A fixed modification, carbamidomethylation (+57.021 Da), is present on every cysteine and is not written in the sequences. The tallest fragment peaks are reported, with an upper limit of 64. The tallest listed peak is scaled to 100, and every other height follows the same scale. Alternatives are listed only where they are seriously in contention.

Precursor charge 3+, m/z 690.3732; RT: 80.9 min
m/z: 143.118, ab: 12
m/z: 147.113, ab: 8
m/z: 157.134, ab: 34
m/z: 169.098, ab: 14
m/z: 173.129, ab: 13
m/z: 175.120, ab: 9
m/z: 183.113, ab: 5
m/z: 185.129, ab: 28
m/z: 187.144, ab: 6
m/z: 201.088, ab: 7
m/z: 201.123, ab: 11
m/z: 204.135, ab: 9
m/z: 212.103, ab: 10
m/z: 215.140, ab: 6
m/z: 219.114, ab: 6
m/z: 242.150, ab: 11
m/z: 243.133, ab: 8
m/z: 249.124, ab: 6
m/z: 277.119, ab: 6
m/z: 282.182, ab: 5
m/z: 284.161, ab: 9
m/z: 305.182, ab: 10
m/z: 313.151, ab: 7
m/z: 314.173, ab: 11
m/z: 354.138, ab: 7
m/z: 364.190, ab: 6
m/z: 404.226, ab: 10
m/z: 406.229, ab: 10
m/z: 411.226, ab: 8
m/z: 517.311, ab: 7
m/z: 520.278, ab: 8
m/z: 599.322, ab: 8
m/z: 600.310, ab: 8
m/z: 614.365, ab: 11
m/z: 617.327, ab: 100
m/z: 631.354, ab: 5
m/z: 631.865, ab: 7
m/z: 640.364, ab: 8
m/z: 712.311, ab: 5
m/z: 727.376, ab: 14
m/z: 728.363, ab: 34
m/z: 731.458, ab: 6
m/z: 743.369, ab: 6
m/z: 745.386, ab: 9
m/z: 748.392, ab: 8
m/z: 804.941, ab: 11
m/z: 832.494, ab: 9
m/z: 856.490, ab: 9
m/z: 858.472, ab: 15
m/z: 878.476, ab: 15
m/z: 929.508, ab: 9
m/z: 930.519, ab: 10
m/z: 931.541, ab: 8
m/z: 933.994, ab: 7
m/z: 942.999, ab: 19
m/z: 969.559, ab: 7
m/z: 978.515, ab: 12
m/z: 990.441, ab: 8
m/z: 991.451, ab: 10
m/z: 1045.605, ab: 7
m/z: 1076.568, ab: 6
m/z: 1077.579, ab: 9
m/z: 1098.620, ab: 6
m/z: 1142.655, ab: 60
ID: LAEFLSEHPNVTLTISAAR - firm
Elemental formula: C92H149N25O29; Share of listed intensity explained: 34%; Cleavages seen: 12 of 18; From protein: DNA dC->dU-editing enzyme APOBEC-3B (APOBEC3B, Q9UH17); Taxon: Homo sapiens; Order not shown by the fragments: S6-E7, N10-V11, T12-T14, S16-A18
What each peak is:
| m/z | ion |
|---|---|
| 1142.655 | y11 |
| 157.134 | a2 |
| 185.129 | b2 |
| 942.999 | y17^2 |
| 878.476 | y16^2 |
| 978.515 | y18^2 |
| 314.173 | b3 |
| 804.941 | y15^2 |
| 404.226 | y4 |
| 832.494 | y8 |
| 175.120 | y1 |
| 640.364 | y12^2 |
| 748.392 | y14^2 |
| 933.994 | y17-H2O^2 |
| 517.311 | y5 |
| 1045.605 | y10 |
| 631.354 | y12-H2O^2 |
Another precursor seems to contribute: VTTMDAELEFAIQPNTTGK, 3+, precursor 689.34. Ions: y1 147.113, b2 201.123, y2 204.135, y3 305.182, y4 406.229, y6 617.327, y7 745.386, y8 858.472, y9 929.508, b9 990.441

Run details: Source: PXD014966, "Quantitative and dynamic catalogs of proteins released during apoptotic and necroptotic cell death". The sample was taken from Homo sapiens. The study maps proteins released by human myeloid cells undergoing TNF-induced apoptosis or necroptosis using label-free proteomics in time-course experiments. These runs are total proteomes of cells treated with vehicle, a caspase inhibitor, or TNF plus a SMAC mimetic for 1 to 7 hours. Recorded for this sample: time: 1 h; method: label-free. Proteins were cut into peptides with trypsin. Ions fragmented via HCD.